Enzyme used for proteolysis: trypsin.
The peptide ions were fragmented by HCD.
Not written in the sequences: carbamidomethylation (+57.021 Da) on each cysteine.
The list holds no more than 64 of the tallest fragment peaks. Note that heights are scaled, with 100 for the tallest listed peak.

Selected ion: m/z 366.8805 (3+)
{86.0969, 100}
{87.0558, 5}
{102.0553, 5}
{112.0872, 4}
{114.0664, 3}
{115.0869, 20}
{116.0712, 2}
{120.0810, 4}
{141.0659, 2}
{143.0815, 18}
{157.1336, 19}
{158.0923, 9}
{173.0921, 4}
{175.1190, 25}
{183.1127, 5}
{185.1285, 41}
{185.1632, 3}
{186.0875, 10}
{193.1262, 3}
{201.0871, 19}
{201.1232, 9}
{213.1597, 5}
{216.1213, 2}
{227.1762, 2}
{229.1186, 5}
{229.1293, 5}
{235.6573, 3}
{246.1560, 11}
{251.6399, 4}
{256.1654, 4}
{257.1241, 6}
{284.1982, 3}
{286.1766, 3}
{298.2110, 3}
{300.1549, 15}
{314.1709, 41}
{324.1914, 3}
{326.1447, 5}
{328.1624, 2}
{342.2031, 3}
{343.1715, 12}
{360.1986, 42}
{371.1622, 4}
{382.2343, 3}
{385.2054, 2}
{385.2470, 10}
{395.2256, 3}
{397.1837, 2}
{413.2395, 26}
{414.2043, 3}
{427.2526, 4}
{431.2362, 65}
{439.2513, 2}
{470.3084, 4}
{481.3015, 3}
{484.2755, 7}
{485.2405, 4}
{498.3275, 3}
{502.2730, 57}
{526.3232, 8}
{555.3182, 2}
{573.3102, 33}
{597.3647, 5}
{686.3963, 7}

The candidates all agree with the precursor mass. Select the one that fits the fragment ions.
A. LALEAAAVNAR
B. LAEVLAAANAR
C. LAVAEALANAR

B
The b and y ion matches total 6 for A, 14 for B and 9 for C.

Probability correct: 99%
Peaks accounted for: {"imm L/I": 86.0969, "y4": 431.2362, "y5": 502.2730, "y3": 360.1986, "b3": 314.1709, "b2": 185.1285, "y6": 573.3102, "b4": 413.2395, "y1": 175.1190, "internal AA-CO": 115.0869, "a2": 157.1336, "internal AE": 201.0871, "internal AA": 143.0815, "internal AEV": 300.1549, "y3-NH3": 343.1715, "y2": 246.1560, "internal AN": 186.0875, "a4": 385.2470, "y1-NH3": 158.0923, "internal EV-CO": 201.1232, "b5": 526.3232, "y7": 686.3963, "internal AAN": 257.1241, "imm E": 102.0553, "y2-NH3": 229.1293, "imm N": 87.0558, "b6": 597.3647, "internal VL": 213.1597, "internal EV": 229.1186, "internal AE-CO": 173.0921, "y5(2+)": 251.6399, "internal LAA": 256.1654, "imm R-NH3": 112.0872, "internal VLA": 284.1982, "internal VL-CO": 185.1632, "internal EVL": 342.2031, "internal EVL-H2O": 324.1914, "a3": 286.1766, "a5": 498.3275, "b4-H2O": 395.2256, "internal AAAN": 328.1624, "y4(2+)": 216.1213}